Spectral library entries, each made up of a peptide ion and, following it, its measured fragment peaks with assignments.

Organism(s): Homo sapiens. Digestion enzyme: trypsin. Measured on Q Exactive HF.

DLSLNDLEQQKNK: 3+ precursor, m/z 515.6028
110.072 17
120.081 17
129.067 5
129.103 54 y1-H2O
130.087 13 y1-NH3
136.076 16
141.103 9
143.118 21
145.097 9
147.113 27 y1
157.134 6
159.092 9
171.114 8
173.093 13
173.129 37
175.120 13
183.114 9
185.129 8
197.129 11
199.181 12
200.140 5
201.124 100 a2
204.136 4
215.140 23
216.100 4
221.130 10
226.156 11
227.177 6
228.136 4
229.120 11 b2
230.078 6
232.141 11
243.137 5
244.166 51
261.157 6 y2
286.177 7
326.176 5
343.161 6 internal-LND
429.254 5
430.197 5 internal-SLND
474.755 24
510.284 6
512.322 6
558.788 7 y9++
619.326 6
658.847 6 y11++
659.352 8 y11++ iso1
675.383 27
689.391 4
699.404 4
700.414 9
704.361 5
734.321 6
760.473 36
774.410 9 y6
788.470 42
803.425 7
847.406 9
851.456 5
857.498 13
887.491 7 y7
948.504 5
1002.526 6 y8
1116.567 7 y9
Confidence: very high, 99%

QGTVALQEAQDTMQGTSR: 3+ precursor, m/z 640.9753
110.071 20
120.081 14
129.066 17
129.102 38
131.118 19
136.076 47
147.113 25
157.134 44 internal-AL-CO
173.129 21
175.119 38 y1
183.076 16
185.129 23 internal-AL
197.128 18
199.181 22
200.104 23 internal-AQ
207.113 19
215.139 35
218.149 16
225.125 15
241.081 17
242.150 33 internal-LQ
244.093 15 internal-QD
258.109 37 internal-QE
262.152 23 y2
311.136 16
323.172 51
329.143 20
341.183 80
351.167 22
369.177 100 b4-NH3
371.192 18 internal-LQE
420.221 83 y4
439.237 20
440.215 85 b5-NH3
457.243 25 b5
531.255 25 y5-NH3
548.280 81 y5
552.319 24 b6-H2O
570.330 14 b6
597.285 15
621.312 28
631.322 13
669.838 41
679.320 44 y6
680.351 14
695.312 15
725.347 18
780.367 50 y7
796.357 16
797.370 16
805.890 15
847.387 19
895.394 80 y8
911.396 23
1005.452 13 y9-H2O
1006.431 20 y9-NH3
1023.452 47 y9
1039.483 26
1040.468 19
1048.532 15
1094.494 24 y10
1111.492 15
1176.526 15
1223.532 18 y11
Confidence: very high, 99%

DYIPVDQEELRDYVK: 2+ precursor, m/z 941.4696
129.103 18 y1-H2O
130.087 12 y1-NH3
136.076 13 Y immonium
147.113 27 y1
169.134 21 internal-PV-CO
171.114 5
175.120 12
197.129 12 internal-PV
199.181 18
211.145 6 internal-IP
227.176 22
229.119 5
243.135 8 internal-EL
246.182 6 y2
251.104 61 a2
279.099 73 b2
312.157 16 internal-PVD
340.152 6
356.219 14
358.165 6
360.238 5
392.184 8 b3
409.246 6 y3
412.186 5
430.243 54
471.249 6
541.760 6
550.755 8
609.298 5
614.359 7
623.288 8
647.820 7 y10++
671.387 6
680.375 5 y5
737.369 9 y12-NH3++
739.382 7
745.882 79 y12++
746.382 81 y12++ iso1
793.473 6
802.426 7 y13++
802.923 10 y13++ iso1
922.509 8 y7
924.465 5
932.962 6 parent-NH3++
1051.543 9 y8
1066.556 19
1082.515 10
1099.506 12
1100.510 18
1162.575 8 y9-NH3
1179.605 16 y9
1245.570 8
1289.687 8
1294.633 24 y10
1297.605 19
1298.611 42
1344.659 10
1362.661 8
1388.763 7
1393.700 11 y11
1413.635 10
1473.728 11 y12-NH3
1474.704 7
1490.755 100 y12
Confidence: very high, 99%